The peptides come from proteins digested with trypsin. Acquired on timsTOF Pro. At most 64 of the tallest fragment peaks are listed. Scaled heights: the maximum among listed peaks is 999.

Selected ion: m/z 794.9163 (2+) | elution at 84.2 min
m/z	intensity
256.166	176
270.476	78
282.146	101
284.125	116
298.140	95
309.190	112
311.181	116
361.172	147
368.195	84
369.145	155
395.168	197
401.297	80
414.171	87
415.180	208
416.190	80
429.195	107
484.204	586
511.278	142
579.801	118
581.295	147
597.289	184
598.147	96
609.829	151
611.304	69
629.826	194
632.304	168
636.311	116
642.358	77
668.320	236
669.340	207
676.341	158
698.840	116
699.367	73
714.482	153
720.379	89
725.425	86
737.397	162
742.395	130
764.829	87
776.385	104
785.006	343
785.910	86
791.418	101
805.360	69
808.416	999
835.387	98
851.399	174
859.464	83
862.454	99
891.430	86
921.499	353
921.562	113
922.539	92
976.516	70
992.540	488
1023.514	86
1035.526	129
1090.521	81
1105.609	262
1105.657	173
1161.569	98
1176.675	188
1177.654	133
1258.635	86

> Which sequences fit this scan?
DPAEAIAIGAVEASFK
Match probability: 99%
Alternative assignments: n/a

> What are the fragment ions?
256.166 [int(AIA)], 284.125 [b3], 298.140 [int(PAE)], 484.204 [b5], 581.295 [y5], 597.289 [b6], 668.320 [b7], 737.397 [y15^2], 785.910 [parent-H2O^2], 808.416 [y8], 921.499 [y9], 992.540 [y10], 1105.609 [y11], 1176.675 [y12]